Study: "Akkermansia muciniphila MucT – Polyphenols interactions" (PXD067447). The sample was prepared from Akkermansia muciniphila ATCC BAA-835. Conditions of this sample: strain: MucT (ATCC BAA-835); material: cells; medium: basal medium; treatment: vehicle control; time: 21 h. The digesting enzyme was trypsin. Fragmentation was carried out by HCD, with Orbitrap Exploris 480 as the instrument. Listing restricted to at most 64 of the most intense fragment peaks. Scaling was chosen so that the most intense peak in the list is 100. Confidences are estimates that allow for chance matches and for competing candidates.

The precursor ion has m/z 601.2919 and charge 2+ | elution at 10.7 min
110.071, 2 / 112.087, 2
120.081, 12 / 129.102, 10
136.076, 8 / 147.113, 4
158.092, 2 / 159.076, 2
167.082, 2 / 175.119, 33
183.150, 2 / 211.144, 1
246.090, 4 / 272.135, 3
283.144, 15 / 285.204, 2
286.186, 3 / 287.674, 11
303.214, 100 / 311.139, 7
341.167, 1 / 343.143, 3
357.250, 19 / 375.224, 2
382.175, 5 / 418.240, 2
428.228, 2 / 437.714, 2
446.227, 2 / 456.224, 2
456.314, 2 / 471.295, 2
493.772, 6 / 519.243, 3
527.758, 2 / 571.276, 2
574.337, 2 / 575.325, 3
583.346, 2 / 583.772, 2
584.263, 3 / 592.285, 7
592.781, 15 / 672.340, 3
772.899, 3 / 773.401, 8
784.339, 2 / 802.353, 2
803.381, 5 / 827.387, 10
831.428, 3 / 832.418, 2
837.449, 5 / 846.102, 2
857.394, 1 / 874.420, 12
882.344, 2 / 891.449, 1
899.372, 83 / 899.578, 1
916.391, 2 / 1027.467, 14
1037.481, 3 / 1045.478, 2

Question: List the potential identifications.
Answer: FYAMDRDKR 0.99

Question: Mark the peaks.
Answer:
112.087 imm. R-17
120.081 imm. F
136.076 imm. Y
158.092 y1-17
175.119 y1
272.135 int(DR)
283.144 a2
285.204 y2-18
286.186 y2-17
287.674 y4(2+)
303.214 y2
311.139 b2
382.175 b3
418.240 y3
437.714 y7-17(2+)
446.227 y7(2+)
519.243 y8-17(2+)
527.758 y8(2+)
574.337 y4
592.285 p-18(2+)
592.781 p-17(2+)
672.340 y5-17
784.339 b6
803.381 y6-17
874.420 y7-17
882.344 b7-17
891.449 y7
899.372 b7
1027.467 b8
1037.481 y8-17

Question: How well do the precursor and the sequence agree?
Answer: We calculate m/z 601.2928, so the error is -1.4 ppm.

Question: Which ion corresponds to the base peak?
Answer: For m/z 303.214, the assignment is y2: the last 2 residues (KR), charge 1+.

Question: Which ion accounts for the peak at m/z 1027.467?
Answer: The annotation at m/z 1027.467 is b8, which stands for the first 8 residues (FYAMDRDK), charge 1+.

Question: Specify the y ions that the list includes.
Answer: y1, y2, y3, y4, y7 and y8.